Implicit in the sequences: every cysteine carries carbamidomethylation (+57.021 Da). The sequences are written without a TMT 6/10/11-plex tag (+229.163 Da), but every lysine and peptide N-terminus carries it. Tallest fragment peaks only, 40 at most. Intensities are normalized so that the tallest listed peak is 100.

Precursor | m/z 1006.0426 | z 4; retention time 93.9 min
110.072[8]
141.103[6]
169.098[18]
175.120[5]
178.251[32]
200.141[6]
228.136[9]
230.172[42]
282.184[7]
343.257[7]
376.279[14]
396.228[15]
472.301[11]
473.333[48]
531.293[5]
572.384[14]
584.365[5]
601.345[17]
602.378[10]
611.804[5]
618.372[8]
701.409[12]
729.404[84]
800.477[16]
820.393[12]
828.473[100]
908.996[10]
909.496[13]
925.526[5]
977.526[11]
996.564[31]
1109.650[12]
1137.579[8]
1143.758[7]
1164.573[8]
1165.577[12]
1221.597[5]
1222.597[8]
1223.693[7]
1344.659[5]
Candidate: IEEQVPAINLEGNAVNFHGENEEDKAIEPK - 99%
Modifications: only the fixed ones
Chemical formula: C168[13C]12H285N42[15N]3O58
Monoisotopic mass: 4020.1049 Da
Precursor error: +9.1 ppm
Matched intensity: 83%
Backbone bonds with an ion: 15 of 29
Protein's organism: Desulfitobacterium hafniense
Order not fixed by the main ion series: L10-F17, G19-D24, K25-I27
Peak identities: y(1) at 376.279, y(2) at 473.333, y(3) at 602.378, y(6) at 1143.758, y(6)++ at 572.384, y(12)++ at 908.996, y(13)++ at 977.526, b(1) at 343.257, b(2) at 472.301, b(3) at 601.345, b(4) at 729.404, b(5) at 828.473, b(6) at 925.526, b(7) at 996.564, b(8) at 1109.650, b(9) at 1223.693, y(3)-H2O at 584.365, a(4) at 701.409, a(5) at 800.477, internal-PA-CO at 141.103, internal-PA at 169.098, internal-QV-CO at 200.141, internal-QV at 228.136, internal-PAI at 282.184, internal-QVPA at 396.228, immonium H at 110.072, cleaved tag at 230.172, y(12)++ M+1 at 909.496

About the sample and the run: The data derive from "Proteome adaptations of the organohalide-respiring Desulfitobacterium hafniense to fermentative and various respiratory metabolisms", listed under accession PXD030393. The sample under study is from Desulfitobacterium hafniense DCB-2. Experimental condition: strain: DCB-2; material: cells; extract: OFF-Gel peptide fraction; fraction: 01. The peptides come from proteins digested with trypsin. How were the spectra acquired? On Orbitrap Fusion Lumos, using HCD.